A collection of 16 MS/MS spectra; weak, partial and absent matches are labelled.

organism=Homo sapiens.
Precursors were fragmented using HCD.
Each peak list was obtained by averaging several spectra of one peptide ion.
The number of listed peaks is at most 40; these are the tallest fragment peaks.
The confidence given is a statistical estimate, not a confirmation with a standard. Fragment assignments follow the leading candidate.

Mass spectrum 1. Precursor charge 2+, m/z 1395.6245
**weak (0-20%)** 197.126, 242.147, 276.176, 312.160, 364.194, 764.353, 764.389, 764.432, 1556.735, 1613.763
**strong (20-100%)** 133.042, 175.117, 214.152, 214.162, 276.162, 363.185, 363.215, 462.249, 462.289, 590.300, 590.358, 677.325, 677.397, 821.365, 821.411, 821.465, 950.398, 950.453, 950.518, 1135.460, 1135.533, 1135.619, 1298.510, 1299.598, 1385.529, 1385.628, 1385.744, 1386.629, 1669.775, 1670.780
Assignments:
175.117	y1
764.389	y8
821.411	y9
950.453	y10
1135.533	y12
1385.628	y14
1669.775	y18
242.147	b2
214.152	a2
1386.629	precursor-H2O²⁺
133.042	immonium C(cam)
1670.780	y18+i
Proposed peptide: QISSC(+57.02)GTGC(+57.02)GIGGGISYGQEGSSGAVSTR (confidence 90%)
Intensity explained: 30% | Organism: Homo sapiens | Order taken from the database: Q1-I2, S3-I11, G12-I15, S16-Y17, G18-Q19, S22-T28

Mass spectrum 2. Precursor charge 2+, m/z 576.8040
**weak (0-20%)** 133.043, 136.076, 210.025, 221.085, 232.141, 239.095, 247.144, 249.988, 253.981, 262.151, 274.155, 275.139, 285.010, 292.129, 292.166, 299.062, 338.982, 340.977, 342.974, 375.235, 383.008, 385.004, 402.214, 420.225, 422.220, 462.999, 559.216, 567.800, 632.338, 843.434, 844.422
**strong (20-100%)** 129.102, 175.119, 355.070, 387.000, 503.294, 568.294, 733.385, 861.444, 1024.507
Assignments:
175.119	y1
375.235	y3
503.294	y4
632.338	y5
733.385	y6
861.444	y7
1024.507	y8
292.166	b2
420.225	b3
843.434	y7-H2O
844.422	y7-NH3
422.220	y7-H2O²⁺
274.155	b2-H2O
275.139	b2-NH3
402.214	b3-H2O
567.800	precursor-H2O²⁺
568.294	precursor-NH3²⁺
292.129	YQ internal
136.076	immonium Y
Proposed peptide: KYQTEQSLR (confidence 99%)
Intensity explained: 59% | Order taken from the database: S7-L8

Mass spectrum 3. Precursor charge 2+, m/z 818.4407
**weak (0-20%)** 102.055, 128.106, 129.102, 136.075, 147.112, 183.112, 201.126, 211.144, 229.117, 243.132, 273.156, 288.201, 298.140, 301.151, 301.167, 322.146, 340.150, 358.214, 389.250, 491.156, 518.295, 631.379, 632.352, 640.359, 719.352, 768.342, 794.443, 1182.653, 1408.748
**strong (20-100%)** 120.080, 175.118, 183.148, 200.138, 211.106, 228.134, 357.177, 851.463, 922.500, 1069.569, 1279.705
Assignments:
175.118	y1
288.201	y2
389.250	y3
518.295	y4
631.379	y5
794.443	y6
851.463	y7
922.500	y8
1069.569	y9
1182.653	y10
1279.705	y11
640.359	y11²⁺
1408.748	y12
228.134	b2
357.177	b3
211.106	b2-NH3
340.150	b3-NH3
200.138	a2
183.148	PL-CO internal
211.144	PL internal
243.132	LE internal
358.214	PLF internal
102.055	immonium E
120.080	immonium F
136.075	immonium Y
Proposed peptide: NLEPLFAGYIETLR (confidence 99%)
Intensity explained: 85% | Organism: Homo sapiens | Order taken from the database: N1-L2

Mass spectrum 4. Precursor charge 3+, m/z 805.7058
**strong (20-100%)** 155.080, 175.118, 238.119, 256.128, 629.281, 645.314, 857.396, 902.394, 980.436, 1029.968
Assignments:
175.118	y1
645.314	y5
857.396	y7
629.281	y10²⁺
902.394	y15²⁺
980.436	y17²⁺
1029.968	y18²⁺
155.080	b2
256.128	b3
238.119	b3-H2O
Proposed peptide: PGTTVGVVC(+57.02)ATDRDEPDTMHTR (confidence 90%)
Intensity explained: 100% | Organism: Homo sapiens | Order taken from the database: P1-G2, G6-V7, V8-D12, R13-E15, P16-D17, T18-T21

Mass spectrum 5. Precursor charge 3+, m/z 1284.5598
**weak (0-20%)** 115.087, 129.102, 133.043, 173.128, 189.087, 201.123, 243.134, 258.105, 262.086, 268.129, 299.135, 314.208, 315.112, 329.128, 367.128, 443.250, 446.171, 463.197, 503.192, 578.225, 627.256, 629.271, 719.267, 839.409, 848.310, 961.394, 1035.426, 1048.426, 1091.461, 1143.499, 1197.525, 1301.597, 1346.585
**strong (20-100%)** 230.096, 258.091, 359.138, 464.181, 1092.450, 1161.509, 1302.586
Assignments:
367.128	y3
464.181	y4
578.225	y5
1035.426	y9
1092.450	y10
1302.586	y12
201.123	b2
314.208	b3
443.250	b4
1048.426	b9
1161.509	b10
189.087	y2-H2O
446.171	y4-H2O
1143.499	b10-H2O
173.128	a2
230.096	PC(+57.02)-CO internal
243.134	LE internal
258.091	PC(+57.02) internal
262.086	C(+57.02)T internal
299.135	PSN internal
315.112	GPC(+57.02) internal
329.128	PC(+57.02)A internal
359.138	PC(+57.02)T internal
503.192	DC(+57.02)NL internal
627.256	PSNPC(+57.02)A internal
133.043	immonium C(cam)
Proposed peptide: SLLESEDC(+57.02)NLPSNPC(+57.02)ATTNAC(+57.02)SKPIGPC(+57.02)LSNPC(+57.02)TS (confidence 90%)
Intensity explained: 79% | Organism: Homo sapiens | Order taken from the database: S1-L2, S5-N9, P11-K23, P24-I25, P27-S30, C33-S35

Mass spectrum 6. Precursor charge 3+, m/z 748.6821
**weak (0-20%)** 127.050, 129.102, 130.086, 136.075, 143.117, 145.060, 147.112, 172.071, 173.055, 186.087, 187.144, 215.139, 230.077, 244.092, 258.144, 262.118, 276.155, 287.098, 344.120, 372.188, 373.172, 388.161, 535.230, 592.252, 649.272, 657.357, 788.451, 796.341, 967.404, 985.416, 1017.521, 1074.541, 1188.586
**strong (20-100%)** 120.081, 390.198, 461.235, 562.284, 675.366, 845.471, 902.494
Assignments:
147.112	y1
276.155	y2
390.198	y3
461.235	y4
562.284	y5
675.366	y6
788.451	y7
845.471	y8
902.494	y9
1017.521	y10
1074.541	y11
1188.586	y13
145.060	b2
985.416	b12
129.102	y1-H2O
130.086	y1-NH3
258.144	y2-H2O
372.188	y3-H2O
373.172	y3-NH3
657.357	y6-H2O
127.050	b2-H2O
388.161	b5-H2O
535.230	b6-H2O
592.252	b7-H2O
649.272	b8-H2O
796.341	b9-H2O
967.404	b12-H2O
172.071	GGG internal
173.055	GD internal
186.087	AN internal
187.144	LT-CO internal
215.139	LT internal
230.077	GGD internal
244.092	NE internal
262.118	GFG internal
287.098	GGGD internal
120.081	immonium F
Proposed peptide: SGFGGFGGFGGGAGGGDGGILTANEK (confidence 99%)
Intensity explained: 97% | Organism: Homo sapiens | Order taken from the database: S1-G2, F3-G12

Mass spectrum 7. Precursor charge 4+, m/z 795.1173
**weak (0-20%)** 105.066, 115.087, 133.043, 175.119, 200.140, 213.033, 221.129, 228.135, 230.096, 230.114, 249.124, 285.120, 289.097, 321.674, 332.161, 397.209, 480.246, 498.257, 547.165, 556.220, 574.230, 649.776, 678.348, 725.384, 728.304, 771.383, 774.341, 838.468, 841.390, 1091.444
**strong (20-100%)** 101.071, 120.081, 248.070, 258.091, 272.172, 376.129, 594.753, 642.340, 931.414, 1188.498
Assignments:
175.119	y1
272.172	y2
642.340	y5
321.674	y5²⁺
771.383	y6
931.414	y7
1091.444	y8
1188.498	y9
594.753	y9²⁺
248.070	b2
376.129	b3
574.230	b5
728.304	b7
841.390	b8
649.776	y10-H2O²⁺
556.220	b5-H2O
200.140	LN-CO internal
221.129	TF-CO internal
228.135	LN internal
230.096	PC(+57.02)-CO internal
230.114	TQ internal
249.124	TF internal
258.091	PC(+57.02) internal
289.097	C(+57.02)Q internal
397.209	PGLE internal
498.257	PGLET internal
547.165	PC(+57.02)C(+57.02)E internal
101.071	immonium Q
120.081	immonium F
133.043	immonium C(cam)
Proposed peptide: SC(+57.02)QPTPGLETLNLTTFTQPC(+57.02)C(+57.02)EPC(+57.02)LPR (confidence 90%)
Intensity explained: 89% | Order taken from the database: S1-C2, P4-T5, P6-G7, E9-Q18, P23-L25

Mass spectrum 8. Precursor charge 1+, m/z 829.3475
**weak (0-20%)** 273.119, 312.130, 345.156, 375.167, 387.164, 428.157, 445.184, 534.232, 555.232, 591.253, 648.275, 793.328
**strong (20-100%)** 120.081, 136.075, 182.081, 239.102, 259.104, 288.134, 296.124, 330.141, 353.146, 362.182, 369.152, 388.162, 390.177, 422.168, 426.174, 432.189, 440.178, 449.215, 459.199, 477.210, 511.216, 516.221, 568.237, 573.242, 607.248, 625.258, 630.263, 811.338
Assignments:
182.081	y1
239.102	y2
296.124	y3
353.146	y4
440.178	y5
511.216	y6
568.237	y7
625.258	y8
390.177	b5
477.210	b6
534.232	b7
591.253	b8
648.275	b9
422.168	y5-H2O
607.248	y8-H2O
459.199	b6-H2O
516.221	b7-H2O
573.242	b8-H2O
630.263	b9-H2O
362.182	a5
449.215	a6
811.338	precursor-H2O
259.104	SGGG internal
273.119	GGAS internal
120.081	immonium F
136.075	immonium Y
Proposed peptide: GFGGASGGGY (confidence 99%)
Intensity explained: 76% | Organism: Homo sapiens | Order taken from the database: G1-F2

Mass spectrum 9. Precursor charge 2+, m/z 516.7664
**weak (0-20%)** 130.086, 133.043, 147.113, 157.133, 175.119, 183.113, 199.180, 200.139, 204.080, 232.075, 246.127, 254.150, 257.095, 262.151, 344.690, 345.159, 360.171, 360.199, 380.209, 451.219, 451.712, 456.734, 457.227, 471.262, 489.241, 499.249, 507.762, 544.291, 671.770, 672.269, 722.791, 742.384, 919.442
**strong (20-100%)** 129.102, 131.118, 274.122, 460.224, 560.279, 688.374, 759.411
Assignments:
175.119	y1
360.199	y3
489.241	y4
560.279	y5
688.374	y6
344.690	y6²⁺
759.411	y7
380.209	y7²⁺
919.442	y8
460.224	y8²⁺
274.122	b2
345.159	b3
544.291	b5
742.384	y7-NH3
451.219	y8-H2O²⁺
451.712	y8-NH3²⁺
246.127	a2
507.762	precursor-H2O²⁺
200.139	AK internal
204.080	C(+57.02)A-CO internal
232.075	C(+57.02)A internal
360.171	C(+57.02)AK internal
133.043	immonium C(cam)
Proposed peptide: LC(+57.02)AKAENAR (confidence 99%)
Intensity explained: 77% | Organism: Homo sapiens | Order taken from the database: N7-A8

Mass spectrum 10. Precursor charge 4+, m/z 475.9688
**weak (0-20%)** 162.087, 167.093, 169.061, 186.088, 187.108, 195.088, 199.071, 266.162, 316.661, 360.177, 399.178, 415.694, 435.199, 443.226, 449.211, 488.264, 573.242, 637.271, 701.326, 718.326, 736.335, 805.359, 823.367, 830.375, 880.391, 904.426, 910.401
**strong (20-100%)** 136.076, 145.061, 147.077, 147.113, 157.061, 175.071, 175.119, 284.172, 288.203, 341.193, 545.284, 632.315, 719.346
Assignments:
147.113	y1
284.172	y2
341.193	y3
488.264	y4
545.284	y5
632.315	y6
316.661	y6²⁺
719.346	y7
360.177	y7²⁺
904.426	y9
175.071	b2
910.401	b10
266.162	y2-H2O
830.375	y8-NH3
415.694	y8-NH3²⁺
157.061	b2-H2O
147.077	a2
145.061	GS internal
167.093	HG-CO internal
186.088	GQ internal
187.108	SV internal
195.088	HG internal
399.178	GFGH internal
Proposed peptide: SSSNGPHGSVSGQSSGFGHK (confidence 98%)
Intensity explained: 71% | Organism: Homo sapiens | Order taken from the database: S3-V10, G12-Q13

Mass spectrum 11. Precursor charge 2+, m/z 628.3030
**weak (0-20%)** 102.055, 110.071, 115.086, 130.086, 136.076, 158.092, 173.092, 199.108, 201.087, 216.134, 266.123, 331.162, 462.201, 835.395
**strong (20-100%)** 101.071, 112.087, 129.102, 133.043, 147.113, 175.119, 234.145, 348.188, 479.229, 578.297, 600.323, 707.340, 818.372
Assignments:
147.113	y1
234.145	y2
348.188	y3
479.229	y4
578.297	y5
707.340	y6
835.395	y7
129.102	y1-H2O
130.086	y1-NH3
216.134	y2-H2O
331.162	y3-NH3
462.201	y4-NH3
818.372	y7-NH3
101.071	immonium Q
102.055	immonium E
136.076	immonium Y
Proposed peptide: KEYQEVMNSK (confidence 99%)
Intensity explained: 70% | Order taken from the database: K1-Y3

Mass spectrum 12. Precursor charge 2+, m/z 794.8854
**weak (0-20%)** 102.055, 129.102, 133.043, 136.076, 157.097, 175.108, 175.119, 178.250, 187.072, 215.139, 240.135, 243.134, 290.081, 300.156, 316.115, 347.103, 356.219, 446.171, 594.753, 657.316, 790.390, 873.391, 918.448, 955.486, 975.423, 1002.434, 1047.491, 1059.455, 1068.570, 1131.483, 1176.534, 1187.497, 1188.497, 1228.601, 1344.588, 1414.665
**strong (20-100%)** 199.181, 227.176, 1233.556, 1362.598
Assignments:
175.108	y2
790.390	y7
918.448	y8
1047.491	y9
1176.534	y10
1233.556	y11
1362.598	y12
227.176	b2
356.219	b3
955.486	b8
1068.570	b9
1228.601	b10
1414.665	b12
157.097	y2-H2O
1344.588	y12-H2O
199.181	a2
187.072	EG internal
215.139	LE-CO internal
243.134	LE internal
290.081	C(+57.02)E internal
300.156	LEG internal
316.115	EGE internal
347.103	C(+57.02)EG internal
446.171	C(+57.02)EGV internal
102.055	immonium E
133.043	immonium C(cam)
Proposed peptide: LLEGEEQRLC(+57.02)EGVG (confidence 99%)
Intensity explained: 79% | Organism: Homo sapiens | Order taken from the database: E11-G12, V13-G14

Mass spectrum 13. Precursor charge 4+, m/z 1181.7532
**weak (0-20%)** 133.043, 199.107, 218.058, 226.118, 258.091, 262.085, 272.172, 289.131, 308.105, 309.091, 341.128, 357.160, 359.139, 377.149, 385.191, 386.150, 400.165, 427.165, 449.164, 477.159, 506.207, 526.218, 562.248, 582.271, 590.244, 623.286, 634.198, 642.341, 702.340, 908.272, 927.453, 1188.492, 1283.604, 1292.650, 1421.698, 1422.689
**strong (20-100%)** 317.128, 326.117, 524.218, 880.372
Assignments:
326.117	y2
427.165	y3
524.218	y4
623.286	y5
880.372	y7
218.058	b2
317.128	b3
477.159	b4
590.244	b5
308.105	y2-H2O
506.207	y4-H2O
133.043	a1
289.131	a3
449.164	a4
562.248	a5
199.107	PT internal
226.118	PQ internal
258.091	C(+57.02)P internal
262.085	TC(+57.02) internal
341.128	TC(+57.02)P-H2O internal
357.160	PC(+57.02)V internal
359.139	TC(+57.02)P internal
386.150	QPC(+57.02) internal
582.271	PQPC(+57.02)V internal
634.198	PTC(+57.02)C(+57.02)D internal
702.340	PPPC(+57.02)HI internal
Proposed peptide: C(+57.02)GVC(+57.02)LPSTC(+57.02)PHTVWLLEPTC(+57.02)C(+57.02)DNC(+57.02)PPPC(+57.02)HIPQPC(+57.02)VPTC(+57.02)F (confidence 60%) / another sequence or form (confidence 40%)

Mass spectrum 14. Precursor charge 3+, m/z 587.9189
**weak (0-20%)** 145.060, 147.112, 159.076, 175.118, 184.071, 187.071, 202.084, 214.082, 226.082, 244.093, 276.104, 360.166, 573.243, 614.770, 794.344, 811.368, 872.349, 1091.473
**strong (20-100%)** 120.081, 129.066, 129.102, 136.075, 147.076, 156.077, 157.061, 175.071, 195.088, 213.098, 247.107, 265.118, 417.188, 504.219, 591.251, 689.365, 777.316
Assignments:
156.077	y1
213.098	y2
360.166	y3
417.188	y4
504.219	y5
591.251	y6
777.316	y8
1091.473	y12
614.770	y13²⁺
794.344	y17²⁺
175.071	b2
872.349	b10
195.088	y2-H2O
573.243	y6-H2O
157.061	b2-H2O
244.093	b3-H2O
147.076	a2
145.060	SG internal
159.076	GE-CO internal
184.071	GSG-H2O internal
187.071	GE internal
202.084	GSG internal
120.081	immonium F
Proposed peptide: SSSSGQHGSGLGESSGFGH (confidence 99%)
Intensity explained: 72% | Organism: Homo sapiens | Order taken from the database: S3-Q6, G8-G10, G12-E13

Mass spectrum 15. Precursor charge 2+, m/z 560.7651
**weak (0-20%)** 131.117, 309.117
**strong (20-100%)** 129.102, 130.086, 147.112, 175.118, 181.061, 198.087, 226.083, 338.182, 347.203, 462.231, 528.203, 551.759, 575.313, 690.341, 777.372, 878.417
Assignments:
175.118	y1
347.203	y3
462.231	y4
575.313	y5
690.341	y6
777.372	y7
878.417	y8
226.083	b2-NH3
528.203	b5-H2O
551.759	precursor-H2O²⁺
Proposed peptide: QNTSDLDTAR (confidence 99%)
Intensity explained: 73% | Organism: Homo sapiens | Order taken from the database: Q1-N2, T8-A9

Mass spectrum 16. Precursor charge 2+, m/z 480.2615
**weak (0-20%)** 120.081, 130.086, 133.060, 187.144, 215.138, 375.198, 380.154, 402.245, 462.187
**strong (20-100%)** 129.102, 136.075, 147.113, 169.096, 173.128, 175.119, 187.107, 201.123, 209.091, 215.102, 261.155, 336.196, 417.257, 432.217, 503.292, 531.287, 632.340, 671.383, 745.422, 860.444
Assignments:
147.113	y1
261.155	y2
375.198	y3
432.217	y4
531.287	y5
632.340	y6
745.422	y7
860.444	y8
215.102	b2
129.102	y1-H2O
130.086	y1-NH3
187.107	a2
173.128	TV-CO internal
187.144	LT-CO internal
201.123	TV internal
215.138	LT internal
Proposed peptide: VDLTVGNNK (confidence 99%)
Intensity explained: 67% | Organism: Homo sapiens | Order taken from the database: none